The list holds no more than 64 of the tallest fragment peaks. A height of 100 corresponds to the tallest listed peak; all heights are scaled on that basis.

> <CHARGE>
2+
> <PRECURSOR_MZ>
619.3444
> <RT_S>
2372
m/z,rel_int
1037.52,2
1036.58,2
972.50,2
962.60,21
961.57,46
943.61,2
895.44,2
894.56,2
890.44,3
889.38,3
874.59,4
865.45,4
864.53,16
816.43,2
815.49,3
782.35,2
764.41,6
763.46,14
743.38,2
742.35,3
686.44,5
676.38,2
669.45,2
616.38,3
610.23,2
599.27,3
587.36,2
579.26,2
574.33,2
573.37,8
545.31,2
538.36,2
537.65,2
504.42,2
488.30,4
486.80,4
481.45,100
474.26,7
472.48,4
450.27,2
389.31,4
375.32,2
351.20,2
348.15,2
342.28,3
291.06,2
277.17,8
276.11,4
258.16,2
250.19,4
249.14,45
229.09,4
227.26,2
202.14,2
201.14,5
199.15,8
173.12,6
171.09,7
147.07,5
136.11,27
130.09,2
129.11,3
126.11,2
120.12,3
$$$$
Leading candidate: YLPTFQVIEK (0.99)
Modifications: none; Formula: C60H92N12O16; Calculated monoisotopic mass: 1236.6754 Da; Matched intensity: 65%; Bonds covered: 8 of 9; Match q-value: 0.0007; Source protein: Extracellular solute-binding protein family 1 (Ccel_2112, B8I424); Residues: 252-261; Protein's organism: Ruminiclostridium cellulolyticum; Specificity: one end was not made by the enzyme; Order not shown by the fragments: Y1-L2
Marked peaks:
120.12  imm. F
129.11  y1-H2O
147.07  y1
249.14  a2
258.16  y2-H2O
276.11  y2
277.17  b2
389.31  y3
481.45  y8 2+
488.30  y4
599.27  y5-NH3
616.38  y5
763.46  y6
764.41  y6 13C
864.53  y7
865.45  y7 13C
943.61  y8-H2O
961.57  y8
962.60  b8

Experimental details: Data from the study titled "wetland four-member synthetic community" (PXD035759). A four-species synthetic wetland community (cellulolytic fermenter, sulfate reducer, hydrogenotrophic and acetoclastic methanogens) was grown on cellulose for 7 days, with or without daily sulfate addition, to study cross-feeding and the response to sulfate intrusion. Sample conditions: organism: Ruminiclostridium cellulolyticum + Desulfovibrio vulgaris + Methanospirillum hungatei + Methanosaeta concilii; strain: H10 + Hildenborough + JF-1 + GP6; material: cells (quad-culture cell pellet); medium: modified VM medium with 10 g/L cellulose. Proteolytic enzyme: trypsin. Instrument used: LTQ Orbitrap Elite. Fragmentation used: HCD. Low-resolution MS/MS; allow 0.5 m/z on fragment masses.